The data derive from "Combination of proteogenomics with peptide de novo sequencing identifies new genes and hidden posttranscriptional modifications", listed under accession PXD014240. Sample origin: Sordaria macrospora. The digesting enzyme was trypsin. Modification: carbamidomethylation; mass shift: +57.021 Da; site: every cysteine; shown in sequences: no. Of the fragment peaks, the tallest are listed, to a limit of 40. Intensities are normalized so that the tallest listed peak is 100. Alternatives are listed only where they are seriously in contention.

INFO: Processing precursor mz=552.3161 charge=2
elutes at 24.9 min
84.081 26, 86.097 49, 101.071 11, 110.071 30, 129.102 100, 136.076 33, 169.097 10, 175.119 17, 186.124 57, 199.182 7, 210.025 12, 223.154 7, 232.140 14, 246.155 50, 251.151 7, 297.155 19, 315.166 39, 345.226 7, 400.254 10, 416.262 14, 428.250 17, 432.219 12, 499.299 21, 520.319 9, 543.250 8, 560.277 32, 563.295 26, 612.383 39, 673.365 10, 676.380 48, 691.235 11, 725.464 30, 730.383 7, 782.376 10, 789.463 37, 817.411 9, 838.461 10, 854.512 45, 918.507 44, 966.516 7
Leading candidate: GKEILM[Oxidation]AIGR
Assignment confidence: 99%
Modifications: oxidation on M6; Theoretical neutral mass: 1102.6169 Da; Matched intensity: 61%; Cleavages seen: 8 of 9; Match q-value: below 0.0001; Species: Sordaria macrospora; Observed mass: 1102.618 Da
Assigned peaks: imm K-17 at 84.081, imm L/I at 86.097, b2-17 at 169.097, y1 at 175.119, b2 at 186.124, y2 at 232.140, b3-18 at 297.155, b3 at 315.166, y3 at 345.226, a4 at 400.254, y4 at 416.262, b4 at 428.250, y5-64 at 499.299, precursor-64^2 at 520.319, y5 at 563.295, y6-64 at 612.383, y6 at 676.380, y7-64 at 725.464, y7 at 789.463, y8-64 at 854.512, y8 at 918.507